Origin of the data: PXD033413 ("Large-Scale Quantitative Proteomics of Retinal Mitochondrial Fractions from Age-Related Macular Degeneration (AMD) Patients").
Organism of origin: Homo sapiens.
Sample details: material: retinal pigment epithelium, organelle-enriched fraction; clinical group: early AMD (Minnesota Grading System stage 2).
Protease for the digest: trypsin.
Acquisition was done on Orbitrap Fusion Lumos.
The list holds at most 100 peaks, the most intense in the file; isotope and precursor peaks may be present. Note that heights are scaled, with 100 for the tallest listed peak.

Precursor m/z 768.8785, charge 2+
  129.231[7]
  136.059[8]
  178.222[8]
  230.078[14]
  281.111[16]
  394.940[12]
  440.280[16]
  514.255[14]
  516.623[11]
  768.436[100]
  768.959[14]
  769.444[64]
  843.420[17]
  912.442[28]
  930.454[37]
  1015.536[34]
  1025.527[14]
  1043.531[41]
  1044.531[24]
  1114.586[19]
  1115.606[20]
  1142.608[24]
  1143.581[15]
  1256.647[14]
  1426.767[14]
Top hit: RLEDLSESIVNDF
Assignment confidence: near certain, 99%
Molecular formula: C66H105N17O25
Monoisotopic mass: 1535.7468 Da
Precursor mass error: -2.8 ppm
Backbone bonds with an ion: 6 of 12
Protein: Transmembrane emp24 domain-containing protein 10 (TMED10, P49755)
Residues: 153-165
Protein's organism: Homo sapiens
Measured neutral mass: 1535.742 Da
Specificity: one end was not made by the enzyme
Residues the ladder does not order: R1-D4, L5-E7, D12-F13
Ions assigned: 281.11 -> y2, 514.26 -> b4, 843.42 -> b7, 930.45 -> b8, 1043.53 -> b9, 1142.61 -> b10, 1256.65 -> b11, 912.44 -> b8-18, 1025.53 -> b9-18, 1015.54 -> a9, 230.08 -> int(ND), 1044.53 -> b9+i